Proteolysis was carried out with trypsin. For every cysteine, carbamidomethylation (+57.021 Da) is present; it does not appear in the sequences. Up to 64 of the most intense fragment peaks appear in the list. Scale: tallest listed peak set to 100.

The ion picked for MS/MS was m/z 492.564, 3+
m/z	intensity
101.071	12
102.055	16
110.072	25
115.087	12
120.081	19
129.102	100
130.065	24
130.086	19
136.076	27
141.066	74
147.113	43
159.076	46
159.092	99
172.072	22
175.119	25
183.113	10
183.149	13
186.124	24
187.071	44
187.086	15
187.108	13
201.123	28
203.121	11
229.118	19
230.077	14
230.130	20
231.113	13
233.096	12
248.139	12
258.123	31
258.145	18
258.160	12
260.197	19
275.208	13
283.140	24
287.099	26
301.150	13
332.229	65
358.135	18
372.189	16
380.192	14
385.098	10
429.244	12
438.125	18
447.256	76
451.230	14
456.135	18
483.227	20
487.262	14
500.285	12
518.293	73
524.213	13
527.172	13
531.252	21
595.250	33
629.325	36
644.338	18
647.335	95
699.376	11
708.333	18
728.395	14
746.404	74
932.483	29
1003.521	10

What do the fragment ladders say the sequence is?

In neutral form, the 3+ precursor at m/z 492.564 has a mass of 1474.670 Da.

The y-ion series, read from the C-terminus, with a start of 19.018 (water plus a proton):
y1 147.113: +128.095 = K
y2 275.208: +128.095 = K
y3 332.229: +57.021 = G
y4 447.256: +115.027 = a gap consistent with D
y5 518.293: +71.037 = A
y6 647.335: +129.042 = E
y7 746.404: +99.069 = V
y8 932.483: +186.079 = W
y9 1003.521: +71.038 = A
Whole peptide (MH+) minus the last y ion: 472.16 = a stretch that the mass alone does not identify

Starting from a proton (1.007), the b series reads from the N-terminus:
b? 187.071: +186.064 = a gap, perhaps W, or A + D, or E + G
b? 358.135: +171.064 = a gap, perhaps G + N

Across the two ladders, b 358.135 to the complement of y 1003.521: 115.03 = D

These singly charged ions give only part of the sequence: [186.064 Da][171.064 Da]DAWVEA[115.027 Da]GKK.

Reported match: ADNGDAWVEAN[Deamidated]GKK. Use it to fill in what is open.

AD weighs 186.064, for the gap of 186.064.
NG weighs 171.064, for the gap of 171.064.
N[Deamidated] weighs 115.027, for the gap of 115.027.
The peptide's calculated mass is 1474.669 Da.

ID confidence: firm, 99%
Ion assignments: imm E 102.055 | y1-18 129.102 | y1-17 130.086 | y1 147.113 | a2 159.076 | imm W 159.092 | int NG 172.072 | int GK 186.124 | b2 187.071 | int VE-28 201.123 | int VE 229.118 | int DN 230.077 | int AW-28 230.130 | int AW 258.123 | y2 275.208 | int DNG 287.099 | int N[Deamidated]GK 301.150 | y3 332.229 | b4 358.135 | int AN[Deamidated]GK 372.189 | y4-18 429.244 | y4 447.256 | b5-17 456.135 | y5 518.293 | b6-17 527.172 | y6-18 629.325 | y6 647.335 | y7-18 728.395 | y7 746.404 | y8 932.483 | y9 1003.521